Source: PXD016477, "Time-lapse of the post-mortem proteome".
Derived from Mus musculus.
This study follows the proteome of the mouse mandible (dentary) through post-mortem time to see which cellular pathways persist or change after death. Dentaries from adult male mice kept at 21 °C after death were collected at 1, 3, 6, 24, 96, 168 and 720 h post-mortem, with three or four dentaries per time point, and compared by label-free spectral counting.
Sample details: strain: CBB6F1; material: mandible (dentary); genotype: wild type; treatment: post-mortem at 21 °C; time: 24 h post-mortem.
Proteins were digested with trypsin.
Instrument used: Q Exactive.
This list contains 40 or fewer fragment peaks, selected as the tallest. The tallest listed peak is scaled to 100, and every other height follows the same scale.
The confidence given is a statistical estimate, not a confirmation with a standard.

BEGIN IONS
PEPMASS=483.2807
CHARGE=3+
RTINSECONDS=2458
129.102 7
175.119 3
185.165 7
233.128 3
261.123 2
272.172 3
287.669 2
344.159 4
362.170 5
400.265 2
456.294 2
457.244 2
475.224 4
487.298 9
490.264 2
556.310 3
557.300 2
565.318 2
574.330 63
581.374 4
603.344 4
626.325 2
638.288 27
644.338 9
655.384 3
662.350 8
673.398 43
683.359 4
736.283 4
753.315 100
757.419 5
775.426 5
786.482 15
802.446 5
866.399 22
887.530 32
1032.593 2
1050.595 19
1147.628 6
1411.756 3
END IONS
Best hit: ATKPYTIVSSKPR (99%)
Modified residues: none
Monoisotopic mass: 1446.8195 Da
Precursor mass error: +0.6 ppm
Share of listed intensity explained: 54%
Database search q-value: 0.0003
Neutral mass: 1446.820 Da
Peptide ends: one end was not made by the enzyme
Order not fixed by the main ion series: A1-P4
Fragment ions: 175.119: y(1), 272.172: y(2), 400.265: y(3), 487.298: y(4), 574.330: y(5), 287.669: y(5)++, 673.398: y(6), 786.482: y(7), 887.530: y(8), 1050.595: y(9), 662.350: b(6), 775.426: b(7), 557.300: y(5)-NH3, 655.384: y(6)-H2O, 565.318: y(10)-H2O++, 644.338: b(6)-H2O, 757.419: b(7)-H2O, 233.128: internal-PY-CO, 261.123: internal-PY, 344.159: internal-PYT-H2O, 362.170: internal-PYT, 490.264: internal-TKPY